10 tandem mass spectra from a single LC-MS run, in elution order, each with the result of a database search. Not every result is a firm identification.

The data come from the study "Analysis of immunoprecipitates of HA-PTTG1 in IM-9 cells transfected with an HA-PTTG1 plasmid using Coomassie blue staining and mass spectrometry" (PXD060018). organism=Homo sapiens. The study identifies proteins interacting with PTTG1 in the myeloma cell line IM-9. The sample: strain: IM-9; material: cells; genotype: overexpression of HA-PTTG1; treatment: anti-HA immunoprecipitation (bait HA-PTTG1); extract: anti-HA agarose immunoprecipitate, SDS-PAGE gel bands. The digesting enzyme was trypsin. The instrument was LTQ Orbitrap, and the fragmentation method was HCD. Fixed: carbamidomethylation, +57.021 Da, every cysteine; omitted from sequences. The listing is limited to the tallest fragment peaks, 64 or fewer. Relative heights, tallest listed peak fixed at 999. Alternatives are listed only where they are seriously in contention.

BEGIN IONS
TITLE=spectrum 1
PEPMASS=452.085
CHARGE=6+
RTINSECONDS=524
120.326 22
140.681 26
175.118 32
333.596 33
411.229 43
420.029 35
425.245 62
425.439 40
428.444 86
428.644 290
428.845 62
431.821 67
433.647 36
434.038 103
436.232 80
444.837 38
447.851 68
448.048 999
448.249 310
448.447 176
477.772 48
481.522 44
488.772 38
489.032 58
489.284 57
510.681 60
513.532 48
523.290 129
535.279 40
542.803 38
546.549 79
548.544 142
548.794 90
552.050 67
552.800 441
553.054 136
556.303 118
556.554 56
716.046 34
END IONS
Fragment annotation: no assignments
Top candidate: no confident match

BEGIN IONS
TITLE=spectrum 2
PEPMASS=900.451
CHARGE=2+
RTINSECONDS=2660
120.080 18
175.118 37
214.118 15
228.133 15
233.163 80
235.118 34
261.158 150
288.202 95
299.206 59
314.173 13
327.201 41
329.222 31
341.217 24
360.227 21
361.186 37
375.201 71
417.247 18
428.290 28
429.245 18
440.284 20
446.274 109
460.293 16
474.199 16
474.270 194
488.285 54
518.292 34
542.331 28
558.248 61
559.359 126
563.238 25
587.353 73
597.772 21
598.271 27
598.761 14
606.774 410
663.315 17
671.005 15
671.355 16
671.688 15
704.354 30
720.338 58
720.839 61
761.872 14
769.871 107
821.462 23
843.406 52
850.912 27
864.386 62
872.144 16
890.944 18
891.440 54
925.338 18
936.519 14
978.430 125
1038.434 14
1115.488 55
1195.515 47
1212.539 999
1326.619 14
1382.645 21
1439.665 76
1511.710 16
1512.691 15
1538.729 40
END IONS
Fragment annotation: no assignments
Top candidate: no peptide assigned

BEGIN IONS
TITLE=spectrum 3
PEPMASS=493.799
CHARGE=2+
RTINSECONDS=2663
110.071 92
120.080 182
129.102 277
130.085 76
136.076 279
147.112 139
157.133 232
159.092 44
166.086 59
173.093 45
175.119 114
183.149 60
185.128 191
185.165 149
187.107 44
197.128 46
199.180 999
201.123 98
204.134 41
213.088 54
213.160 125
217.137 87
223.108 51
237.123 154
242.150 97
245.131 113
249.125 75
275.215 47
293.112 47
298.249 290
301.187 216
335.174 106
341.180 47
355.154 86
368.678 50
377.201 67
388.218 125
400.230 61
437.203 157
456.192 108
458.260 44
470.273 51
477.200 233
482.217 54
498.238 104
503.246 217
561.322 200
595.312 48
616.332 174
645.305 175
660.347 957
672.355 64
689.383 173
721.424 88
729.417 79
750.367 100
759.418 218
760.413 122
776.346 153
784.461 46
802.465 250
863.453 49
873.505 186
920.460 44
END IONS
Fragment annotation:
| m/z | ion |
|---|---|
| 147.112 | y1 +K |
| 377.201 | y3 +TE |
| 561.322 | y5 +AL |
| 689.383 | y6 +Q |
| 802.465 | y7 +L |
| 873.505 | y8 +A |
| 185.128 | b2 +LA |
| 129.102 | y1-H2O |
| 130.085 | y1-NH3 |
| 672.355 | y6-NH3 |
| 784.461 | y7-H2O |
| 157.133 | a2 |
Top candidate: LALQALTEK
Certainty: 0.95
Elemental formula: C44H79N11O14
Matched intensity: 21%
Further peaks fit a co-eluting peptide: TKEVYELLDSPGK (3+), giving y2 204.134, y3 301.187, y4 388.218, b4 458.260, y5 503.246, y6 616.332, y7 729.417, b6 750.367, b7 863.453

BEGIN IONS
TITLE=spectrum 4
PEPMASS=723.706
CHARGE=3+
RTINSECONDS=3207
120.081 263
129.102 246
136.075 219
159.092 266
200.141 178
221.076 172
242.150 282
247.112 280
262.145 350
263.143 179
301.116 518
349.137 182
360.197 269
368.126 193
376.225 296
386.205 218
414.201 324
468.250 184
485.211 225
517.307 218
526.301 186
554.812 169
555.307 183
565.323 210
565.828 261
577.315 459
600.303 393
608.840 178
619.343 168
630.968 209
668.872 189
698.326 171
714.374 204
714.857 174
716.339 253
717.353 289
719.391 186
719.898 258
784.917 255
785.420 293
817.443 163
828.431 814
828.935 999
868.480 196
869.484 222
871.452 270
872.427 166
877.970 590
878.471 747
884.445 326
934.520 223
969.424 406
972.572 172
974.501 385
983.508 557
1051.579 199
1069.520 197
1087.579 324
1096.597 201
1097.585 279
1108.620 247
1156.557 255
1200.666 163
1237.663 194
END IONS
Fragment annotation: no assignments
Top candidate: unknown

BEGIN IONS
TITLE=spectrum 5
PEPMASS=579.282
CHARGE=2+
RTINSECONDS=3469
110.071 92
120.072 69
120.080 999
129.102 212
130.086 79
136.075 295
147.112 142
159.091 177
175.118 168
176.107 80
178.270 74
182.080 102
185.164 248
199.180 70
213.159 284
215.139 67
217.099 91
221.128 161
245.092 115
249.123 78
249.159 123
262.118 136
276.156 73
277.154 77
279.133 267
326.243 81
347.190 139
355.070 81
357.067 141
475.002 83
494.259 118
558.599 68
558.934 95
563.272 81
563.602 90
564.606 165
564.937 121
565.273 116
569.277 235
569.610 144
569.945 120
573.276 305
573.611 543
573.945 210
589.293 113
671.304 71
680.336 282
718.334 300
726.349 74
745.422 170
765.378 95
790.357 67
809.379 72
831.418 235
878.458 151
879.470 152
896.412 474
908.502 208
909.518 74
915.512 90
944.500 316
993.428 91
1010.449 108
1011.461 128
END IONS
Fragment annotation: no assignments
Top candidate: none found

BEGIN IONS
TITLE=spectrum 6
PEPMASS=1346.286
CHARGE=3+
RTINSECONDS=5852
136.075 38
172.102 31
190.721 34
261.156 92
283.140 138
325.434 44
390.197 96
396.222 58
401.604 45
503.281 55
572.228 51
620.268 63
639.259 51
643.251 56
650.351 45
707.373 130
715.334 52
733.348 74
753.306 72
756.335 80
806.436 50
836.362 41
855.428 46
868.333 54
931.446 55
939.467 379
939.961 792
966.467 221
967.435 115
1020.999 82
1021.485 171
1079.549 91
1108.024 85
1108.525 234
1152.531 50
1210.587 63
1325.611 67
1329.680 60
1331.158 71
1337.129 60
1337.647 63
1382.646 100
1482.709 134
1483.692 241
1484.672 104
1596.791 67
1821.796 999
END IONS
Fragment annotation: no assignments
Top candidate: unassigned

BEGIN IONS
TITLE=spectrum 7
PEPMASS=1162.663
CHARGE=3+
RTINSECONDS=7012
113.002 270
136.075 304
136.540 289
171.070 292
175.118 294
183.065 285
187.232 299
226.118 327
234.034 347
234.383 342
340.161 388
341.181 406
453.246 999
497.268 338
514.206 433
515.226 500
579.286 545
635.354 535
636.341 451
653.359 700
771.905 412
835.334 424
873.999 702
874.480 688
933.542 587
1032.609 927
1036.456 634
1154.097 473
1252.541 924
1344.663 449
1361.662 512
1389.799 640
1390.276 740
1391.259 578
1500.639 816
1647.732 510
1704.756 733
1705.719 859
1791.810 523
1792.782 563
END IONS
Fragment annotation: no assignments
Top candidate: unassigned

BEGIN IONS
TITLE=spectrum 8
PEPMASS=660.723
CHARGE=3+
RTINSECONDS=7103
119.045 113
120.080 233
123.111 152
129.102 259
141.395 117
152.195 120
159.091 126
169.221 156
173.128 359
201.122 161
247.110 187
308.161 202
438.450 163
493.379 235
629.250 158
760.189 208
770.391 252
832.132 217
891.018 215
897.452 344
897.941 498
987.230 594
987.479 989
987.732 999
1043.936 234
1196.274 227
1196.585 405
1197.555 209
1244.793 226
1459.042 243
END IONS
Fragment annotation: no assignments
Top candidate: unassigned

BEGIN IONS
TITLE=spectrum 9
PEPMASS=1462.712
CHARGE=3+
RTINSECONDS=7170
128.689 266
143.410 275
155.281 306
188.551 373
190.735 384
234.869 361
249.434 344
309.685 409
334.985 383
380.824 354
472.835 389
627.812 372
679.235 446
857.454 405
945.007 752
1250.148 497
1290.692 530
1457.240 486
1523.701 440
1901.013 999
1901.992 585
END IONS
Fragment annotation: no assignments
Top candidate: unidentified

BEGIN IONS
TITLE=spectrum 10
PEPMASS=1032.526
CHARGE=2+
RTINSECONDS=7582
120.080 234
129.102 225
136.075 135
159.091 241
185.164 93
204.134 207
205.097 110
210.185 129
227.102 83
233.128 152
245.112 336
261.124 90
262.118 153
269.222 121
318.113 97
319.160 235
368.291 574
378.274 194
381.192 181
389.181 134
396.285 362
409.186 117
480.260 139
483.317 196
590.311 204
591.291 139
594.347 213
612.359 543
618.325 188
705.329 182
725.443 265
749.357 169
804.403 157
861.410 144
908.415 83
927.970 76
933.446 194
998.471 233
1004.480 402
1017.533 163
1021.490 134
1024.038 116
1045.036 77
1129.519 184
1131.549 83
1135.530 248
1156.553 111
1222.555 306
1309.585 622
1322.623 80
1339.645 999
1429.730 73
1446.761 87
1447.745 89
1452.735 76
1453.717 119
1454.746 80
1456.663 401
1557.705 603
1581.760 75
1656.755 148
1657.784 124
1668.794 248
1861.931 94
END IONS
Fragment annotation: no assignments
Top candidate: unidentified